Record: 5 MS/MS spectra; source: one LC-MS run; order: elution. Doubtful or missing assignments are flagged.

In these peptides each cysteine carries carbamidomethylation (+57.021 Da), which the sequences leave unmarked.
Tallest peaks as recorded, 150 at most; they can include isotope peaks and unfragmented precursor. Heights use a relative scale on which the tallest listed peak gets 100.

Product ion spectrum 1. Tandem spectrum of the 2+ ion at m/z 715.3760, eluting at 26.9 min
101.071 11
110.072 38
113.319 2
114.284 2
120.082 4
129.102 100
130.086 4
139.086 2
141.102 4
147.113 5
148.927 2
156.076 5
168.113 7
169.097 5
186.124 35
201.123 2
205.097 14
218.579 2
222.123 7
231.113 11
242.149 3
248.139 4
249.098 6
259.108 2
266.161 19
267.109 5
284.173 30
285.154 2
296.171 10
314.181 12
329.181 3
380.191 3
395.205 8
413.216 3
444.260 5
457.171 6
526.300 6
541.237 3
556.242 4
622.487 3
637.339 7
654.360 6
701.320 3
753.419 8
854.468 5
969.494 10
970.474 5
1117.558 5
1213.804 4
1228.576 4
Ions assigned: y1 (147.113) | y2 (284.173) | y3 (413.216) | y4 (526.300) | y5 (654.360) | y6 (753.419) | y7 (854.468) | y8 (969.494) | b2 (186.124) | b3 (314.181) | y1-18 (129.102) | y1-17 (130.086) | y2-18 (266.161) | y3-18 (395.205) | y5-17 (637.339) | b2-18 (168.113) | b2-17 (169.097) | b3-18 (296.171) | b7-17(2+) (380.191) | int. TV (201.123) | int. QL (242.149) | int. EH-18 (249.098) | int. EH (267.109) | int. TVQ (329.181) | immonium Q (101.071) | immonium H (110.072) | immonium F (120.082)
Proposed peptides:
1. GKQFDTVQLEHK (0.99)
Molecular formula: C63H100N18O20
Precursor mass error: +0.9 ppm
Measured neutral mass: 1428.737 Da
Residues whose order the peaks leave open: G1-K2

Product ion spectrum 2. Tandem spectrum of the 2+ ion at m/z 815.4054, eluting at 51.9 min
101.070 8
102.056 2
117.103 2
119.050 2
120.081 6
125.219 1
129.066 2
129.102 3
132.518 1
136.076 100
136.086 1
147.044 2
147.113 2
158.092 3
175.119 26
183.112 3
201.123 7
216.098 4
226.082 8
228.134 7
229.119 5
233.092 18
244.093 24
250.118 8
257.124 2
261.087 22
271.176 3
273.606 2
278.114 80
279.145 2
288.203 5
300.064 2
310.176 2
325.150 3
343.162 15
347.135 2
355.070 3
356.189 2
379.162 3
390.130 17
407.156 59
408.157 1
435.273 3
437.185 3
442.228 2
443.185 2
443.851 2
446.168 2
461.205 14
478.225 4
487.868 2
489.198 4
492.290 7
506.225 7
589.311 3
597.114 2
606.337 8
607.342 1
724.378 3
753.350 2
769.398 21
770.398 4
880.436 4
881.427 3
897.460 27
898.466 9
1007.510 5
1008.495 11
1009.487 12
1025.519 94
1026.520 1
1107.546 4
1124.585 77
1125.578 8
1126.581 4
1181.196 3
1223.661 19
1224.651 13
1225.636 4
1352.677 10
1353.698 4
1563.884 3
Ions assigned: y1 (175.119) | y2 (288.203) | y3 (435.273) | y4 (492.290) | y5 (606.337) | y6 (769.398) | y7 (897.460) | y8 (1025.519) | y9 (1124.585) | y10 (1223.661) | b2 (278.114) | b3 (407.156) | b4 (506.225) | y1-17 (158.092) | y2-17 (271.176) | y5-17 (589.311) | y7-17 (880.436) | y8-17 (1008.495) | b2-17 (261.087) | b3-17 (390.130) | b4-17 (489.198) | a2 (250.118) | a3 (379.162) | int. EV-28 (201.123) | int. NE-28 (216.098) | int. NE-18 (226.082) | int. VQ (228.134) | int. EV (229.119) | int. NE (244.093) | int. QQ (257.124) | int. NEV-18 (325.150) | int. NEV (343.162) | int. NEVV (442.228) | immonium Q (101.070) | immonium E (102.056) | immonium F (120.081) | immonium Y (136.076) | b3 M+1 (408.157) | y5 M+1 (607.342) | y6 M+1 (770.398) | y7 M+1 (898.466) | y8 M+1 (1026.520) | y9 M+1 (1125.578) | y9 M+2 (1126.581)
Proposed peptides:
1. YNEVVQQYNGFIR (0.99)
Molecular formula: C74H108N20O22
Precursor mass error: +0.9 ppm
Measured neutral mass: 1628.796 Da
Residues whose order the peaks leave open: Y1-N2

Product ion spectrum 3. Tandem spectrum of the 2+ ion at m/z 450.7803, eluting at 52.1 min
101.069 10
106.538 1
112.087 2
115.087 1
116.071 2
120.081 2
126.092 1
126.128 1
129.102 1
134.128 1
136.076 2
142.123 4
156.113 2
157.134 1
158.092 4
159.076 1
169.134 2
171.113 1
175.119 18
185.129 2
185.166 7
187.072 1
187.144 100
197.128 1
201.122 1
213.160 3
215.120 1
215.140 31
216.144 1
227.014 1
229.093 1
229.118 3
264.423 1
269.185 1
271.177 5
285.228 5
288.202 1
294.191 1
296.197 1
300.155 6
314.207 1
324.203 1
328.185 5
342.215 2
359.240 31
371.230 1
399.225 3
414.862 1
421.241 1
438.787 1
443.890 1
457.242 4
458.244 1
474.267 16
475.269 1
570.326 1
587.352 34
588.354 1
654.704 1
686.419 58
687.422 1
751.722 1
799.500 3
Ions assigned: y1 (175.119) | y2 (288.202) | y3 (359.240) | y4 (474.267) | y5 (587.352) | y6 (686.419) | y7 (799.500) | b2 (215.140) | b3 (314.207) | y1-17 (158.092) | y2-17 (271.177) | y3-17 (342.215) | y4-17 (457.242) | y5-17 (570.326) | b2-18 (197.128) | b3-18 (296.197) | a2 (187.144) | int. AL-28 (157.134) | int. DA-28 (159.076) | int. AL (185.129) | int. LV-28 (185.166) | int. DA (187.072) | int. LD-28 (201.122) | int. LV (213.160) | int. LD (229.118) | int. LDA (300.155) | int. VLD (328.185) | int. VLDA (399.225) | immonium R-17 (112.087) | b2 M+1 (216.144) | y4-17 M+1 (458.244) | y4 M+1 (475.269) | y5 M+1 (588.354) | y6 M+1 (687.422)
Proposed peptides:
1. TLVLDALR (0.99)
Molecular formula: C40H73N11O12
Precursor mass error: +2.3 ppm
Measured neutral mass: 899.546 Da
Residues whose order the peaks leave open: none

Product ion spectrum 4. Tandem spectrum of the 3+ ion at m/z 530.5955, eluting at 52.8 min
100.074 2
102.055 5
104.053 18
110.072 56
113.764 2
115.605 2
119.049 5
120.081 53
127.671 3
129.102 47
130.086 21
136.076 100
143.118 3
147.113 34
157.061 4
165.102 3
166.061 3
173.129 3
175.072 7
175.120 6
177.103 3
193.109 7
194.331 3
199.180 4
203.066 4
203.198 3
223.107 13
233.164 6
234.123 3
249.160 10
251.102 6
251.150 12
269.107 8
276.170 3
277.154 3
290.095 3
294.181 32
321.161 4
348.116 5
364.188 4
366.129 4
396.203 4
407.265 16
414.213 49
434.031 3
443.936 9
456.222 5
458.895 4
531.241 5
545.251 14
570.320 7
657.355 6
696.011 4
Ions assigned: y1 (147.113) | y2 (294.181) | y3 (407.265) | y5 (657.355) | b2 (277.154) | b3 (414.213) | b4 (545.251) | y1-18 (129.102) | y1-17 (130.086) | y2-18 (276.170) | b3-18 (396.203) | a2 (249.160) | int. SS-18 (157.061) | int. SS (175.072) | int. SD (203.066) | int. SY-28 (223.107) | int. SY (251.102) | int. LH (251.150) | int. HM (269.107) | int. DSY-18 (348.116) | int. SYL (364.188) | int. DSY (366.129) | immonium M (104.053) | immonium H (110.072) | immonium F (120.081) | immonium Y (136.076)
Proposed peptides:
1. YLHMVSSDSYLFK (0.99)
Molecular formula: C74H108N16O21S
Precursor mass error: +3.2 ppm
Measured neutral mass: 1588.765 Da
Residues whose order the peaks leave open: Y1-L2, V5-D8, S9-Y10

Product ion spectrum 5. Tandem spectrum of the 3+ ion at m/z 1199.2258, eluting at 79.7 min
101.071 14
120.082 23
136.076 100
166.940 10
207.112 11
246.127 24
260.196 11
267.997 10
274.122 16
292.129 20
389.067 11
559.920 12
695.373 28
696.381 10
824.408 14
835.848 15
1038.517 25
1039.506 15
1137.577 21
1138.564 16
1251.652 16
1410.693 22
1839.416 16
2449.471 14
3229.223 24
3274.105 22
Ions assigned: y2 (260.196) | y6 (695.373) | y7 (824.408) | y9 (1038.517) | y10 (1137.577) | y12 (1410.693) | a2 (207.112) | int. IC-28 (246.127) | int. IC (274.122) | int. QY (292.129) | immonium Q (101.071) | immonium F (120.082) | immonium Y (136.076) | y6 M+1 (696.381)
Proposed peptides:
1. YAFGQYGLTDQTYQAYSDICIVDVESNSFIK (0.60)
Measured neutral mass: 3594.656 Da

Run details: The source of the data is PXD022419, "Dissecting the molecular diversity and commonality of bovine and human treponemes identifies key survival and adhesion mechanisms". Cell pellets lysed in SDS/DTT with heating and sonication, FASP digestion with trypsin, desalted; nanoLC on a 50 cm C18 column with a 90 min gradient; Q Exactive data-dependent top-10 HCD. Conditions of this sample: material: cell pellet. Peptides were generated by digestion with trypsin. Which instrument? Q Exactive.